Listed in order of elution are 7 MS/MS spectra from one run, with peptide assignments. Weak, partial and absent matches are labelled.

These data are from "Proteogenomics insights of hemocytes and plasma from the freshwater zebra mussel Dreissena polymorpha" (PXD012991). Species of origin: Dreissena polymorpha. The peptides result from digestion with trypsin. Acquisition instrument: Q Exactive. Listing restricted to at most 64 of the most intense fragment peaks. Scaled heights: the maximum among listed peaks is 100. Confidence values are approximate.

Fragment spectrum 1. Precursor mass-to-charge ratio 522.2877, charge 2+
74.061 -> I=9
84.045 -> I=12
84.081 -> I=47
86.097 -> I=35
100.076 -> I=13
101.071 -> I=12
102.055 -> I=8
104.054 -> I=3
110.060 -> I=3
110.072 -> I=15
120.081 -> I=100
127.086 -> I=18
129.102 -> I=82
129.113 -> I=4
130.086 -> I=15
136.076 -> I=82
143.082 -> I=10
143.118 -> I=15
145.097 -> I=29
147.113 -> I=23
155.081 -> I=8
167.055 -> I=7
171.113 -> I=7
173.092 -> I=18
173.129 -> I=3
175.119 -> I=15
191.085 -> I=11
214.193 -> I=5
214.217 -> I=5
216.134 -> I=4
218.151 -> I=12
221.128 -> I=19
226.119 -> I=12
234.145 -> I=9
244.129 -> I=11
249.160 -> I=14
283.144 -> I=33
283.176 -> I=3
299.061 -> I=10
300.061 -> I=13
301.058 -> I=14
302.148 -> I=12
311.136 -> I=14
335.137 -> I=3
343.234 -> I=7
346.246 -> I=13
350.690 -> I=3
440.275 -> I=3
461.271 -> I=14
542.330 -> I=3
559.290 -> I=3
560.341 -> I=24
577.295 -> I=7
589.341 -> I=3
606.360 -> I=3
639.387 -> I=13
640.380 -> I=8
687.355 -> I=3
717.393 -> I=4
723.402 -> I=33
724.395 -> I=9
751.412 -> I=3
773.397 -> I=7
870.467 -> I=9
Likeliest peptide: ATFYVDKAK at M+1
Estimated confidence: good, 90%
Also possible: none in contention
Peak labels:
74.061 -> I=9 imm(T)
84.045 -> I=12 none
84.081 -> I=47 imm(K-NH3)
86.097 -> I=35 none
100.076 -> I=13 none
101.071 -> I=12 none
102.055 -> I=8 none
104.054 -> I=3 none
110.060 -> I=3 none
110.072 -> I=15 none
120.081 -> I=100 imm(F)
127.086 -> I=18 none
129.102 -> I=82 y1-H2O
129.113 -> I=4 none
130.086 -> I=15 y1-NH3
136.076 -> I=82 imm(Y)
143.082 -> I=10 none
143.118 -> I=15 none
145.097 -> I=29 a2
147.113 -> I=23 y1
155.081 -> I=8 b2-H2O
167.055 -> I=7 none
171.113 -> I=7 none
173.092 -> I=18 b2
173.129 -> I=3 none
175.119 -> I=15 none
191.085 -> I=11 none
214.193 -> I=5 none
214.217 -> I=5 none
216.134 -> I=4 int DK-CO
218.151 -> I=12 y2
221.128 -> I=19 none
226.119 -> I=12 none
234.145 -> I=9 none
244.129 -> I=11 int DK
249.160 -> I=14 none
283.144 -> I=33 int FY-CO
283.176 -> I=3 none
299.061 -> I=10 none
300.061 -> I=13 none
301.058 -> I=14 none
302.148 -> I=12 b3-H2O
311.136 -> I=14 int FY
335.137 -> I=3 none
343.234 -> I=7 none
346.246 -> I=13 y3
350.690 -> I=3 none
440.275 -> I=3 none
461.271 -> I=14 y4
542.330 -> I=3 y5-H2O
559.290 -> I=3 none
560.341 -> I=24 y5
577.295 -> I=7 none
589.341 -> I=3 none
606.360 -> I=3 none
639.387 -> I=13 none
640.380 -> I=8 none
687.355 -> I=3 none
717.393 -> I=4 none
723.402 -> I=33 y6
724.395 -> I=9 none
751.412 -> I=3 none
773.397 -> I=7 none
870.467 -> I=9 y7

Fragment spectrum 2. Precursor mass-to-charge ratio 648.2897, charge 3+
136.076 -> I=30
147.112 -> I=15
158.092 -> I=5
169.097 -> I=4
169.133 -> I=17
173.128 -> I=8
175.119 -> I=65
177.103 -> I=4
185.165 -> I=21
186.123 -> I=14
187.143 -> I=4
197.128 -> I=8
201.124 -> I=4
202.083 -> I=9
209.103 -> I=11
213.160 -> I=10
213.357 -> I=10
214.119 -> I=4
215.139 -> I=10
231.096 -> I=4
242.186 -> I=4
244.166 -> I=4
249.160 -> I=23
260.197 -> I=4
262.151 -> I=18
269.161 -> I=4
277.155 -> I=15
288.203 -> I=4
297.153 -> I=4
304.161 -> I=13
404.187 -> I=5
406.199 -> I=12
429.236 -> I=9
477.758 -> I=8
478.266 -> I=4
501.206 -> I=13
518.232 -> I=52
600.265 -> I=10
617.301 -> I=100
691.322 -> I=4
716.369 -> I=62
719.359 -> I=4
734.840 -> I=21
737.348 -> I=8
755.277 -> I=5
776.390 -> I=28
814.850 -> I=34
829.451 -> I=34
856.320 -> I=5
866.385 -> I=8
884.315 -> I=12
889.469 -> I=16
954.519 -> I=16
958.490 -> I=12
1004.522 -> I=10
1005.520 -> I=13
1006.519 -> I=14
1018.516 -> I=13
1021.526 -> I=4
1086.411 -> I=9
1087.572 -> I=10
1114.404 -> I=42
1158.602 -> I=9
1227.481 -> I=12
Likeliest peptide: GGSLC[Carbamidomethyl]SGNETELVVNNDR + a sodium ion in place of a proton (+21.982 Da) (site open)
Estimated confidence: good, 90%
Also possible: none in contention
Peak labels:
136.076 -> I=30 none
147.112 -> I=15 none
158.092 -> I=5 y1-NH3
169.097 -> I=4 none
169.133 -> I=17 none
173.128 -> I=8 int SL-CO
175.119 -> I=65 y1
177.103 -> I=4 none
185.165 -> I=21 int LV-CO
186.123 -> I=14 int VN-CO
187.143 -> I=4 none
197.128 -> I=8 none
201.124 -> I=4 int SL
202.083 -> I=9 b3
209.103 -> I=11 none
213.160 -> I=10 int LV
213.357 -> I=10 none
214.119 -> I=4 int VN
215.139 -> I=10 none
231.096 -> I=4 int TE
242.186 -> I=4 none
244.166 -> I=4 none
249.160 -> I=23 none
260.197 -> I=4 none
262.151 -> I=18 none
269.161 -> I=4 none
277.155 -> I=15 none
288.203 -> I=4 none
297.153 -> I=4 b4-H2O
304.161 -> I=13 none
404.187 -> I=5 y3
406.199 -> I=12 none
429.236 -> I=9 none
477.758 -> I=8 none
478.266 -> I=4 none
501.206 -> I=13 y4-NH3
518.232 -> I=52 y4
600.265 -> I=10 y5-NH3
617.301 -> I=100 y5
691.322 -> I=4 y12++
716.369 -> I=62 y6
719.359 -> I=4 none
734.840 -> I=21 y13++
737.348 -> I=8 none
755.277 -> I=5 none
776.390 -> I=28 none
814.850 -> I=34 y14++
829.451 -> I=34 y7
856.320 -> I=5 a9
866.385 -> I=8 none
884.315 -> I=12 b9
889.469 -> I=16 none
954.519 -> I=16 none
958.490 -> I=12 y8
1004.522 -> I=10 none
1005.520 -> I=13 none
1006.519 -> I=14 none
1018.516 -> I=13 none
1021.526 -> I=4 none
1086.411 -> I=9 a11
1087.572 -> I=10 none
1114.404 -> I=42 b11
1158.602 -> I=9 none
1227.481 -> I=12 b12

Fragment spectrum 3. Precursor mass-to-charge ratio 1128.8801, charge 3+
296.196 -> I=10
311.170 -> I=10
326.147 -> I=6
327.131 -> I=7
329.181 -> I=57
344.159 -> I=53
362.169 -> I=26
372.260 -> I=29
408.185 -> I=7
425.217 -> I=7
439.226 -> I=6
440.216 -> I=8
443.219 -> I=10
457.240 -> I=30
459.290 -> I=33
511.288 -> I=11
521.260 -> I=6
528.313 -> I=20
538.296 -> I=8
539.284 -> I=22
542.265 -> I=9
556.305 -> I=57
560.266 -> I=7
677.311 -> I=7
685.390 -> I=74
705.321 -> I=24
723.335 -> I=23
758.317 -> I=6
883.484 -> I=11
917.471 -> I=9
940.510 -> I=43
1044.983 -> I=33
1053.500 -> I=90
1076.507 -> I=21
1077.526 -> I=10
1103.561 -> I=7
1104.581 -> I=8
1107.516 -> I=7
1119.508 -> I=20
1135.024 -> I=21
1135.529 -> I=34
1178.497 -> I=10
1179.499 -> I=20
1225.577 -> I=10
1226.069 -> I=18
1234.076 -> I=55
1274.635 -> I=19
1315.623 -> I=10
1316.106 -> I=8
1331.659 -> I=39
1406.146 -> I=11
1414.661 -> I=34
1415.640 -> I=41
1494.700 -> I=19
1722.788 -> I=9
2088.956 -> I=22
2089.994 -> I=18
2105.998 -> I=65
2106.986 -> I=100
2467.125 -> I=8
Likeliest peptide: VQTNLPTYPTYPGTQNNYGGNYGPTPESPKK at M+1
Estimated confidence: firm, 99%
Also possible: none in contention
Peak labels:
296.196 -> I=10 none
311.170 -> I=10 b3-H2O
326.147 -> I=6 none
327.131 -> I=7 none
329.181 -> I=57 b3
344.159 -> I=53 int PTY-H2O
362.169 -> I=26 int PTY
372.260 -> I=29 y3
408.185 -> I=7 none
425.217 -> I=7 b4-H2O
439.226 -> I=6 none
440.216 -> I=8 none
443.219 -> I=10 b4
457.240 -> I=30 int QTNL
459.290 -> I=33 y4
511.288 -> I=11 none
521.260 -> I=6 none
528.313 -> I=20 a5
538.296 -> I=8 b5-H2O
539.284 -> I=22 b5-NH3
542.265 -> I=9 none
556.305 -> I=57 b5
560.266 -> I=7 int PTYPT
677.311 -> I=7 none
685.390 -> I=74 y6
705.321 -> I=24 none
723.335 -> I=23 int PTYPTY
758.317 -> I=6 none
883.484 -> I=11 y8
917.471 -> I=9 b8
940.510 -> I=43 y9
1044.983 -> I=33 y20-NH3++
1053.500 -> I=90 y20++
1076.507 -> I=21 none
1077.526 -> I=10 none
1103.561 -> I=7 y10
1104.581 -> I=8 none
1107.516 -> I=7 none
1119.508 -> I=20 none
1135.024 -> I=21 y21++
1135.529 -> I=34 y21++ M+1
1178.497 -> I=10 none
1179.499 -> I=20 none
1225.577 -> I=10 y23-NH3++
1226.069 -> I=18 y23-NH3++ M+1
1234.076 -> I=55 y23++
1274.635 -> I=19 y12
1315.623 -> I=10 y24++
1316.106 -> I=8 none
1331.659 -> I=39 y13
1406.146 -> I=11 y26-NH3++
1414.661 -> I=34 y26++
1415.640 -> I=41 none
1494.700 -> I=19 y14
1722.788 -> I=9 y16
2088.956 -> I=22 y20-NH3
2089.994 -> I=18 none
2105.998 -> I=65 y20
2106.986 -> I=100 y20 M+1
2467.125 -> I=8 y23

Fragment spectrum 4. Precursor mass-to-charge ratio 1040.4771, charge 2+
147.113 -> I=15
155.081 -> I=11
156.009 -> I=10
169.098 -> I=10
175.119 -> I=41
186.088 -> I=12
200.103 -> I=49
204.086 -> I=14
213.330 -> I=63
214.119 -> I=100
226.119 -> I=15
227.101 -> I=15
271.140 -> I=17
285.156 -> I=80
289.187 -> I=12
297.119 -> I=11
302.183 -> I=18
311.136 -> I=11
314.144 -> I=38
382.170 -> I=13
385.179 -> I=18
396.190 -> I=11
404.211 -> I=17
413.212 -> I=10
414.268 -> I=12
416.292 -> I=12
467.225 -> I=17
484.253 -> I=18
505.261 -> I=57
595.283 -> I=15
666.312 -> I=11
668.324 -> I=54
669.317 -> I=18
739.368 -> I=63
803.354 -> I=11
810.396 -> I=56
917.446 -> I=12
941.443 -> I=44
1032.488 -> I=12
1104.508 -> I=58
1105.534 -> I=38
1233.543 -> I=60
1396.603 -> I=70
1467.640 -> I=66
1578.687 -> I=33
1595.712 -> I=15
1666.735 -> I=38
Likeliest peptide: VNAQAQAYEYMAAYTDAAK at M+1
Estimated confidence: firm, 99%
Also possible: none in contention
Peak labels:
147.113 -> I=15 y1
155.081 -> I=11 none
156.009 -> I=10 none
169.098 -> I=10 none
175.119 -> I=41 none
186.088 -> I=12 int NA
200.103 -> I=49 int AQ
204.086 -> I=14 none
213.330 -> I=63 none
214.119 -> I=100 b2
226.119 -> I=15 none
227.101 -> I=15 none
271.140 -> I=17 int AQA
285.156 -> I=80 b3
289.187 -> I=12 y3
297.119 -> I=11 none
302.183 -> I=18 none
311.136 -> I=11 none
314.144 -> I=38 int NAQ
382.170 -> I=13 none
385.179 -> I=18 int NAQA
396.190 -> I=11 b4-NH3
404.211 -> I=17 y4
413.212 -> I=10 b4
414.268 -> I=12 none
416.292 -> I=12 none
467.225 -> I=17 b5-NH3
484.253 -> I=18 b5
505.261 -> I=57 y5
595.283 -> I=15 b6-NH3
666.312 -> I=11 b7-NH3
668.324 -> I=54 y6
669.317 -> I=18 none
739.368 -> I=63 y7
803.354 -> I=11 none
810.396 -> I=56 y8
917.446 -> I=12 none
941.443 -> I=44 y9
1032.488 -> I=12 none
1104.508 -> I=58 y10
1105.534 -> I=38 none
1233.543 -> I=60 y11
1396.603 -> I=70 y12
1467.640 -> I=66 y13
1578.687 -> I=33 y14-NH3
1595.712 -> I=15 y14
1666.735 -> I=38 y15

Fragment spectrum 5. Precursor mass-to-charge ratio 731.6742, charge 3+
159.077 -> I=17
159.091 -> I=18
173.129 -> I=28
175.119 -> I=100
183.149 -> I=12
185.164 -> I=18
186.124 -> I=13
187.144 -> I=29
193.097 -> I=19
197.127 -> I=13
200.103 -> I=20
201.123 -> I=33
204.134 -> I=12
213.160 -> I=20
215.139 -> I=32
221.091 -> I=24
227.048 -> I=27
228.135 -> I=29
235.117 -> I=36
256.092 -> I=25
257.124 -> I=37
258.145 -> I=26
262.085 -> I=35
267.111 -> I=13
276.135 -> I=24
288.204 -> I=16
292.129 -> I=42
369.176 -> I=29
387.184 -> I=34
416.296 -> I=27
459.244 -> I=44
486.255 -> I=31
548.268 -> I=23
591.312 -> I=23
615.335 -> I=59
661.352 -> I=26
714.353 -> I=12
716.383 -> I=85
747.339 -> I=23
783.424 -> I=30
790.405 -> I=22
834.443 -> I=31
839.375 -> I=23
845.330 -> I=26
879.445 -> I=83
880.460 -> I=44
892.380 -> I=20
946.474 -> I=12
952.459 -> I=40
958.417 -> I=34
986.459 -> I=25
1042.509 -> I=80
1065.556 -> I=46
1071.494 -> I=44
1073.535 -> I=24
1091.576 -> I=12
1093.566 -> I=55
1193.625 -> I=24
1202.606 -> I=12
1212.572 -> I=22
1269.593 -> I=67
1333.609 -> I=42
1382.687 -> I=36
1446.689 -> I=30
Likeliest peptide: TC[Carbamidomethyl]N[Deamidated]GTLVLGSM[Oxidation]YYTGVFHR
Estimated confidence: good, 90%
Also possible: none in contention
Peak labels:
159.077 -> I=17 none
159.091 -> I=18 none
173.129 -> I=28 none
175.119 -> I=100 y1
183.149 -> I=12 none
185.164 -> I=18 none
186.124 -> I=13 none
187.144 -> I=29 none
193.097 -> I=19 none
197.127 -> I=13 none
200.103 -> I=20 none
201.123 -> I=33 none
204.134 -> I=12 none
213.160 -> I=20 none
215.139 -> I=32 none
221.091 -> I=24 none
227.048 -> I=27 none
228.135 -> I=29 none
235.117 -> I=36 none
256.092 -> I=25 none
257.124 -> I=37 none
258.145 -> I=26 int LGS
262.085 -> I=35 b2
267.111 -> I=13 none
276.135 -> I=24 none
288.204 -> I=16 none
292.129 -> I=42 none
369.176 -> I=29 none
387.184 -> I=34 int N[Deamidated]GTL
416.296 -> I=27 none
459.244 -> I=44 y3
486.255 -> I=31 none
548.268 -> I=23 none
591.312 -> I=23 none
615.335 -> I=59 y5
661.352 -> I=26 none
714.353 -> I=12 none
716.383 -> I=85 y6
747.339 -> I=23 b7
783.424 -> I=30 none
790.405 -> I=22 none
834.443 -> I=31 none
839.375 -> I=23 none
845.330 -> I=26 none
879.445 -> I=83 y7
880.460 -> I=44 none
892.380 -> I=20 none
946.474 -> I=12 none
952.459 -> I=40 none
958.417 -> I=34 none
986.459 -> I=25 b10-H2O
1042.509 -> I=80 y8
1065.556 -> I=46 none
1071.494 -> I=44 none
1073.535 -> I=24 none
1091.576 -> I=12 none
1093.566 -> I=55 none
1193.625 -> I=24 none
1202.606 -> I=12 none
1212.572 -> I=22 y10-CH4SO
1269.593 -> I=67 y11-CH4SO
1333.609 -> I=42 y11
1382.687 -> I=36 y12-CH4SO
1446.689 -> I=30 y12

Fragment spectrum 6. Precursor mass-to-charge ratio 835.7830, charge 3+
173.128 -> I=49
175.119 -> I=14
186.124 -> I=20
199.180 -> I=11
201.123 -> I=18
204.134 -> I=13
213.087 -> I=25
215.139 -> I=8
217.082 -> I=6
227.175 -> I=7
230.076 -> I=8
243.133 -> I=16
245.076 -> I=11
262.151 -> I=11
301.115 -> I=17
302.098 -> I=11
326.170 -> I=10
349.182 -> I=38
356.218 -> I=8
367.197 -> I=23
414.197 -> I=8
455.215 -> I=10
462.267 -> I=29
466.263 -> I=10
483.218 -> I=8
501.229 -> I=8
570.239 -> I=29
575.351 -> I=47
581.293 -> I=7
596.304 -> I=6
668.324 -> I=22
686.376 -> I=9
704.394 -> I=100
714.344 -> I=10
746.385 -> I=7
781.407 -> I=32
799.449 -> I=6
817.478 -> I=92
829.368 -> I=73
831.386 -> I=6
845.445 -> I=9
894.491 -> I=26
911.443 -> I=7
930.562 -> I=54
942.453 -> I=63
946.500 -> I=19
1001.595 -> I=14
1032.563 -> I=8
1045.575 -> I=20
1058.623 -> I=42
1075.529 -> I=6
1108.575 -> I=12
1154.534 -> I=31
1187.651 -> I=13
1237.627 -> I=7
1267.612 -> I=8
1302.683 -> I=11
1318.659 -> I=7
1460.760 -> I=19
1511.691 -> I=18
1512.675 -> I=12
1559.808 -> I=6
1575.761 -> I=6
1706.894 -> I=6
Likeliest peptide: SINDAIK[Carbamidomethyl]FVGTDEGALIEILSSR
Estimated confidence: fair, 75%
Also possible: none in contention
Peak labels:
173.128 -> I=49 a2
175.119 -> I=14 y1
186.124 -> I=20 none
199.180 -> I=11 int LI-CO
201.123 -> I=18 b2
204.134 -> I=13 none
213.087 -> I=25 none
215.139 -> I=8 int IE-CO
217.082 -> I=6 int TD
227.175 -> I=7 int LI
230.076 -> I=8 int ND
243.133 -> I=16 int IE
245.076 -> I=11 int DE
262.151 -> I=11 y2
301.115 -> I=17 int NDA
302.098 -> I=11 int DEG
326.170 -> I=10 none
349.182 -> I=38 y3
356.218 -> I=8 int LIE
367.197 -> I=23 none
414.197 -> I=8 int INDA
455.215 -> I=10 none
462.267 -> I=29 y4
466.263 -> I=10 none
483.218 -> I=8 b5-H2O
501.229 -> I=8 b5
570.239 -> I=29 none
575.351 -> I=47 y5
581.293 -> I=7 none
596.304 -> I=6 b6-H2O
668.324 -> I=22 none
686.376 -> I=9 y6-H2O
704.394 -> I=100 y6
714.344 -> I=10 none
746.385 -> I=7 none
781.407 -> I=32 none
799.449 -> I=6 none
817.478 -> I=92 y7
829.368 -> I=73 none
831.386 -> I=6 none
845.445 -> I=9 y16-NH3++
894.491 -> I=26 none
911.443 -> I=7 none
930.562 -> I=54 y8
942.453 -> I=63 none
946.500 -> I=19 b8
1001.595 -> I=14 y9
1032.563 -> I=8 none
1045.575 -> I=20 b9
1058.623 -> I=42 y10
1075.529 -> I=6 none
1108.575 -> I=12 none
1154.534 -> I=31 none
1187.651 -> I=13 y11
1237.627 -> I=7 none
1267.612 -> I=8 none
1302.683 -> I=11 y12
1318.659 -> I=7 b12
1460.760 -> I=19 y14
1511.691 -> I=18 none
1512.675 -> I=12 none
1559.808 -> I=6 none
1575.761 -> I=6 b15
1706.894 -> I=6 y16

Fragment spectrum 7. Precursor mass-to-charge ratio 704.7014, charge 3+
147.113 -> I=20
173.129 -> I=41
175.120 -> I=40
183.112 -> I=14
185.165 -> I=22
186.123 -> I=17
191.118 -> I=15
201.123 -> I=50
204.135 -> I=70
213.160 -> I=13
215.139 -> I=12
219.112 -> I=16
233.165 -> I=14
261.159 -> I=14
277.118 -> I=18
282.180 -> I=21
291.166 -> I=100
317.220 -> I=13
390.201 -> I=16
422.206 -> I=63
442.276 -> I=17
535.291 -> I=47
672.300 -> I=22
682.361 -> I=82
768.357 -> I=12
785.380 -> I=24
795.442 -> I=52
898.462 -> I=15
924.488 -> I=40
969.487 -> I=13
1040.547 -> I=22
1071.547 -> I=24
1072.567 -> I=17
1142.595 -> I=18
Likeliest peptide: GKDQGGELLAAFELFLMSGK at M+1
Estimated confidence: firm, 99%
Also possible: none in contention
Peak labels:
147.113 -> I=20 y1
173.129 -> I=41 none
175.120 -> I=40 none
183.112 -> I=14 none
185.165 -> I=22 none
186.123 -> I=17 b2
191.118 -> I=15 int AF-CO
201.123 -> I=50 none
204.135 -> I=70 y2
213.160 -> I=13 none
215.139 -> I=12 none
219.112 -> I=16 int AF
233.165 -> I=14 int LF-CO
261.159 -> I=14 int LF
277.118 -> I=18 int FE
282.180 -> I=21 none
291.166 -> I=100 y3
317.220 -> I=13 none
390.201 -> I=16 int FEL
422.206 -> I=63 y4
442.276 -> I=17 none
535.291 -> I=47 y5
672.300 -> I=22 b7
682.361 -> I=82 y6
768.357 -> I=12 b8-NH3
785.380 -> I=24 b8
795.442 -> I=52 y7
898.462 -> I=15 b9
924.488 -> I=40 y8
969.487 -> I=13 none
1040.547 -> I=22 b11
1071.547 -> I=24 y9
1072.567 -> I=17 none
1142.595 -> I=18 y10